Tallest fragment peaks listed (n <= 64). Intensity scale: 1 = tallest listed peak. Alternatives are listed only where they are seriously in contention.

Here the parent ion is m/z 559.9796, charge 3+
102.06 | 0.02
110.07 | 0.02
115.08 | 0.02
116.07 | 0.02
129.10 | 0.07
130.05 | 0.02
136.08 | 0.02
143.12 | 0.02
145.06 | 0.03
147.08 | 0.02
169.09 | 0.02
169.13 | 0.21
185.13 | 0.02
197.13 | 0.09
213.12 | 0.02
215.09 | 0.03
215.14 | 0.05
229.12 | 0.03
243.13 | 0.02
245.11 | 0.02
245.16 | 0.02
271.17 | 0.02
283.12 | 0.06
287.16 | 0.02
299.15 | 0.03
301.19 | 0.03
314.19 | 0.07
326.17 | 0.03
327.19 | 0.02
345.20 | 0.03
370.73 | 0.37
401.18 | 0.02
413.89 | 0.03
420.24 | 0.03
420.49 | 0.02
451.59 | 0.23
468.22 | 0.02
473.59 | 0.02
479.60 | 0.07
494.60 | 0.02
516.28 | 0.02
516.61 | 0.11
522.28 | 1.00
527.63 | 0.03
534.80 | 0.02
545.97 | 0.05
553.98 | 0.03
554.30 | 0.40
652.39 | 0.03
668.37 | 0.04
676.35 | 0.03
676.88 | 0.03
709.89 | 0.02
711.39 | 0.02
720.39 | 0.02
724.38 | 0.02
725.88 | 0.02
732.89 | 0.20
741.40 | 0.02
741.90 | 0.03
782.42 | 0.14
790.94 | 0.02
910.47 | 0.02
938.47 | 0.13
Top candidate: PVEQRAQEAPRRQL, highly likely, 90%
Modified residues: none | Chemical formula: C70H120N26O22 | Theoretical neutral mass: 1676.9070 Da | Precursor mass error: +5.9 ppm | Bond coverage: 6 of 13 | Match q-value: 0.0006 | Species: Mus musculus | Measured neutral mass: 1676.917 Da | Stretches of unproven order: Q4-R5, A6-E8, A9-R12, Q13-L14
What each peak is:
ion	m/z
p-17(3+)	554.30
y(6)(2+)	370.73
y(11)(3+)	451.59
a(2)	169.13
y(12)-17(2+)	732.89
y(13)-17(2+)	782.42
b(8)	938.47
b(2)	197.13
y(11)-17(2+)	668.37
y(5)-17	652.39
y(13)(3+)	527.63
y(11)(2+)	676.88
b(3)	326.17
y(12)(2+) isotope	741.90
VE internal	229.12
p-18(3+)	553.98
y(9)(2+)	534.80
y(12)(2+)	741.40
a(8)	910.47
b(12)(2+)	709.89
imm. E	102.06
y(12)(3+)	494.60
y(2)-17	243.13
y(13)(2+)	790.94

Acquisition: The sample was sourced from Mus musculus. The sample: material: brain; strain: C57BL/KS; genotype: Lepr db/+; health: lean control; time: age 15 weeks. The spectra come from peptides that were not subjected to protease digestion. Frag. method: HCD.